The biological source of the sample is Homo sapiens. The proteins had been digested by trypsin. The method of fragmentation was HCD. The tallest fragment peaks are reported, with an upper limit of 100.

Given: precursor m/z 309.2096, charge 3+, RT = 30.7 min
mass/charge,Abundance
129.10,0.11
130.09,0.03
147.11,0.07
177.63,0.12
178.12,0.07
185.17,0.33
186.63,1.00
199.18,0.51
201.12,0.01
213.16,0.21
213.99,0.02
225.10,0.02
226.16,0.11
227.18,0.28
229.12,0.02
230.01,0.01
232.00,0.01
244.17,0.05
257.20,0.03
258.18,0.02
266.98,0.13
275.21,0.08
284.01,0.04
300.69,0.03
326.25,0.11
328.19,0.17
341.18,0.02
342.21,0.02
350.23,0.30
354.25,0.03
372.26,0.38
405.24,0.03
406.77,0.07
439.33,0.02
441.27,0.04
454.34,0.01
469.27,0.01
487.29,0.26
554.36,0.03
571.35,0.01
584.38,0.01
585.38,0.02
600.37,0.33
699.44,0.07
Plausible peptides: {"LIVLDPKK": "99%"}
PTMs: none
Molecular formula: C44H80N10O11
Species: Homo sapiens
Neutral mass: 924.607 Da
Residues whose order the peaks leave open: none
Fragment assignments: 129.10 y1-H2O, 130.09 y1-NH3, 147.11 y1, 178.12 y3-NH3^2, 185.17 int. IV-CO, 186.63 y3^2, 199.18 a2, 201.12 int. LD-CO, 213.16 int. IV, 226.16 int. PK, 227.18 b2, 229.12 int. LD, 257.20 y2-H2O, 258.18 y2-NH3, 275.21 y2, 300.69 y5^2, 326.25 b3, 328.19 int. VLD, 341.18 int. DPK, 350.23 y6^2, 354.25 y3-H2O, 372.26 y3, 406.77 y7^2, 439.33 b4, 441.27 int. IVLD, 469.27 y4-H2O, 487.29 y4, 554.36 b5, 600.37 y5, 699.44 y6